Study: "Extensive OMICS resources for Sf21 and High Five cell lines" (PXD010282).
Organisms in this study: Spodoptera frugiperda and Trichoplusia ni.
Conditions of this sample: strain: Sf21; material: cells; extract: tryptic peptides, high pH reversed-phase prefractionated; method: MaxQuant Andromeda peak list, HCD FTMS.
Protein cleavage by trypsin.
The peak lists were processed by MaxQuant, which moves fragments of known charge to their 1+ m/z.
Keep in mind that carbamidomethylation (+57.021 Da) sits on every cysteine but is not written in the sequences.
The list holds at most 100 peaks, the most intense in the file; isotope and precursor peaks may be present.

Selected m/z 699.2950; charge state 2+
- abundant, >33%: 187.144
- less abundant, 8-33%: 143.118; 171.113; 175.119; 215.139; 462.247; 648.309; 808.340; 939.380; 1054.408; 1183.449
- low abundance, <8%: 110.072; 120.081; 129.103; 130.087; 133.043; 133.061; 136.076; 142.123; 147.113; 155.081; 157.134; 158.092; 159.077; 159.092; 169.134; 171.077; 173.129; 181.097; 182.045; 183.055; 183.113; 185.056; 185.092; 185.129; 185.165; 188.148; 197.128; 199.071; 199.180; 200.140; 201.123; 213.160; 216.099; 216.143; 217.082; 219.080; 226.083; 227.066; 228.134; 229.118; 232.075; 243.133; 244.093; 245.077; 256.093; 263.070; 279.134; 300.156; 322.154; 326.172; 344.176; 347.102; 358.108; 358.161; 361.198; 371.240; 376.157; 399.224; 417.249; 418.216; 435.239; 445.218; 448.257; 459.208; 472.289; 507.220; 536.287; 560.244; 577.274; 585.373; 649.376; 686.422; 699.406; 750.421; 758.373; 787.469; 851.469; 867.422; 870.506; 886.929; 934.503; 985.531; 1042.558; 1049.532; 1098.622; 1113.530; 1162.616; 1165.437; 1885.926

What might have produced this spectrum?
TLEDMCADTWR (almost certain, 99%)

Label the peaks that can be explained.
| m/z | ion |
|---|---|
| 175.12 | y1 |
| 361.20 | y2 |
| 462.25 | y3 |
| 577.27 | y4 |
| 648.31 | y5 |
| 808.34 | y6 |
| 939.38 | y7 |
| 1054.41 | y8 |
| 1183.45 | y9 |
| 215.14 | b2 |
| 459.21 | b4 |
| 158.09 | y1-NH3 |
| 445.22 | y3-NH3 |
| 560.24 | y4-NH3 |
| 1165.44 | y9-H2O |
| 197.13 | b2-H2O |
| 326.17 | b3-H2O |
| 187.14 | a2 |
| 199.07 | internal DT-H2O |
| 217.08 | internal DT |
| 227.07 | internal ED-H2O |
| 232.08 | internal CA |
| 243.13 | internal LE |
| 245.08 | internal ED |
| 347.10 | internal CAD |
| 358.16 | internal LED |
| 133.04 | immonium C(cam) |
| 159.09 | immonium W |
| 188.15 | a2 iso1 |
| 216.14 | b2 iso1 |

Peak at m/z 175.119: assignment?
You are looking at y1 at m/z 175.119, which corresponds to the last residue (R), charge 1+.

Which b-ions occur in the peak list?
b2 and b4.